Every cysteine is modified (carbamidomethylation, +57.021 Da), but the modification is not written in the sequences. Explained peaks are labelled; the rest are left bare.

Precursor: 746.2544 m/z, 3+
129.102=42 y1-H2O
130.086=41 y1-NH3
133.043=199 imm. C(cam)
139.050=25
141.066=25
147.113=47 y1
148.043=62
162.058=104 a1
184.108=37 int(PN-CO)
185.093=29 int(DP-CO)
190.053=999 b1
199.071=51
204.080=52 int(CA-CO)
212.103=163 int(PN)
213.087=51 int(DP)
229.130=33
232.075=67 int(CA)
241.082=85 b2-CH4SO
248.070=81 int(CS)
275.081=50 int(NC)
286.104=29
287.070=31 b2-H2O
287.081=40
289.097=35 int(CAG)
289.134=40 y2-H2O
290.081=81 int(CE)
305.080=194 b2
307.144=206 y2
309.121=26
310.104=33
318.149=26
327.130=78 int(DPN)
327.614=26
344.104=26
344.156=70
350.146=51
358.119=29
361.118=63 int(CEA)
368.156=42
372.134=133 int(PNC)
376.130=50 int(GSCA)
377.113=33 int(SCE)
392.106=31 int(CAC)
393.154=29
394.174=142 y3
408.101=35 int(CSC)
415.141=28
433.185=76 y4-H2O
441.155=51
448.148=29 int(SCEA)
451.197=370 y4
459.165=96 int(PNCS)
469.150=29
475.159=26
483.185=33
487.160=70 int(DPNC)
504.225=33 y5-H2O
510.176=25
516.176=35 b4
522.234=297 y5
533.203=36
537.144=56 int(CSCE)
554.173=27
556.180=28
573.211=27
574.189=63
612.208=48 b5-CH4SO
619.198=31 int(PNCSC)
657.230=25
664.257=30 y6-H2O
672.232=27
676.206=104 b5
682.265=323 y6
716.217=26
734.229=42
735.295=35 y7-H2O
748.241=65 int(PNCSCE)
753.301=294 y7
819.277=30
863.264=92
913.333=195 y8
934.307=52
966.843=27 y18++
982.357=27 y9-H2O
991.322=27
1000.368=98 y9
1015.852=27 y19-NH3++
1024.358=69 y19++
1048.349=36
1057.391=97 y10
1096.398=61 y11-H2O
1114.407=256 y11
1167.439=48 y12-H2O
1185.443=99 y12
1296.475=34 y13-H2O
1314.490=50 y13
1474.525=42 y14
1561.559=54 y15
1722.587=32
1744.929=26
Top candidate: [Acetyl]-M[Oxidation]DPNCSCEAGGSCACAGSCK, probability 99%
Modifications: acetylation on the N-terminus and oxidation on M1
Precursor error: -0.2 ppm
Matched intensity: 82%
Bonds covered: 18 of 19
Protein's organism: Homo sapiens
Precursor neutral mass: 2235.741 Da
Residues the ladder does not order: P3-N4

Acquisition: This sample is of Homo sapiens origin. Experimental condition: clinical group: histologically normal; time: fetal; material: liver; extract: basic reversed-phase peptide fractionation; method: basic reversed-phase fractionation, LTQ Orbitrap Elite; fraction: 14. enzyme=trypsin. Fragmentation technique: HCD.